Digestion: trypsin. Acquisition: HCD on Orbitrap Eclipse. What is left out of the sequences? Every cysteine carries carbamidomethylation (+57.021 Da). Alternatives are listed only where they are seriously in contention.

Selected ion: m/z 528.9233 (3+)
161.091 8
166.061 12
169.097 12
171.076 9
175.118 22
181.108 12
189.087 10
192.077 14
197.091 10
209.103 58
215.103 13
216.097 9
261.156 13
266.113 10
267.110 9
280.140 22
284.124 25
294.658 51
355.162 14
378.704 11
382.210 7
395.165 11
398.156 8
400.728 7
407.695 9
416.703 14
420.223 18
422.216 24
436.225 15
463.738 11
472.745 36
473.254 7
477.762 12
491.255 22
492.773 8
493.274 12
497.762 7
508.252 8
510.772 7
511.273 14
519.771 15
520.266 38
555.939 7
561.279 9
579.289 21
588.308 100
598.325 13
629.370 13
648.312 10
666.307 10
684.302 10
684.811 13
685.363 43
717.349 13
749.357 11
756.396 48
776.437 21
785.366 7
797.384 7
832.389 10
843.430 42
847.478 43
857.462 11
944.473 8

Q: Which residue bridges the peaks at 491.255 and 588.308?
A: The match is proline (P): gap 97.053, residue mass 97.053.

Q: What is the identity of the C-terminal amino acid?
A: R, that is, arginine.

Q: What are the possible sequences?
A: EHQLASTTEPATGSR (confidence 99%)

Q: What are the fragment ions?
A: 175.118 y1 | 267.110 b2 | 294.658 y6++ | 395.165 b3 | 420.223 y4 | 491.255 y5 | 508.252 b4 | 561.279 b5-H2O | 579.289 b5 | 588.308 y6 | 648.312 b6-H2O | 717.349 y7 | 749.357 b7-H2O

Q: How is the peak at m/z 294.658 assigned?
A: Peak m/z 294.658 -> y6++: the last 6 residues (PATGSR), charge 2+.